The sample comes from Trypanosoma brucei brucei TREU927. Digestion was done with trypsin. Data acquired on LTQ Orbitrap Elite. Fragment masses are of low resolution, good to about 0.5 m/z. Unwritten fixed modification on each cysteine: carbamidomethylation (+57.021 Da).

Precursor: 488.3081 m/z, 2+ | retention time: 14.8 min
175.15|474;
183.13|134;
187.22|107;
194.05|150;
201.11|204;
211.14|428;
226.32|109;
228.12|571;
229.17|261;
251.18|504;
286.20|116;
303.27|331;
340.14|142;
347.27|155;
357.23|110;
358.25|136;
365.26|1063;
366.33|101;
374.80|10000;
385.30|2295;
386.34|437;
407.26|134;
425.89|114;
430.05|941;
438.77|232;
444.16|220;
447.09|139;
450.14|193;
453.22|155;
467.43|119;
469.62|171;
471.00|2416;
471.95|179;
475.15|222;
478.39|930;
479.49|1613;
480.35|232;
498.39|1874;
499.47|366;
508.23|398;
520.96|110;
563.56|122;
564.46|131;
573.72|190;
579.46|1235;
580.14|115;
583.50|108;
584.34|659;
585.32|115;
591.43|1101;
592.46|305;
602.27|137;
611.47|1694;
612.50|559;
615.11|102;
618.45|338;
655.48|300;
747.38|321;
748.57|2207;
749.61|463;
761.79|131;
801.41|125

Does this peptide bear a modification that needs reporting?
No modification to report.

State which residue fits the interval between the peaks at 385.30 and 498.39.
Peak-to-peak difference 113.09; matches leucine or isoleucine (L/I), residue mass 113.08.

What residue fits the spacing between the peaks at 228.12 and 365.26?
They sit 137.14 apart, and that matches histidine (H) (residue mass 137.06).

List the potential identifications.
VQHLIPLR
How sure: very high, 99%

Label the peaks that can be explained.
175.15 y1
385.30 y3
498.39 y4
611.47 y5
748.57 y6
374.80 y6²⁺
438.77 y7²⁺
228.12 b2
365.26 b3
478.39 b4
591.43 b5
211.14 b2-NH3
479.49 parent-H2O²⁺
366.33 b3+i
386.34 y3+i
499.47 y4+i
592.46 b5+i
612.50 y5+i
749.61 y6+i

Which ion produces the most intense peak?
That's y6²⁺ at m/z 374.80, in other words the last 6 residues (HLIPLR), charge 2+.

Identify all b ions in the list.
b2, b3, b4 and b5.

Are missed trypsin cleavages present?
No site was missed.

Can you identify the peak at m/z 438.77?
For m/z 438.77, the assignment is y7²⁺: the last 7 residues (QHLIPLR), charge 2+.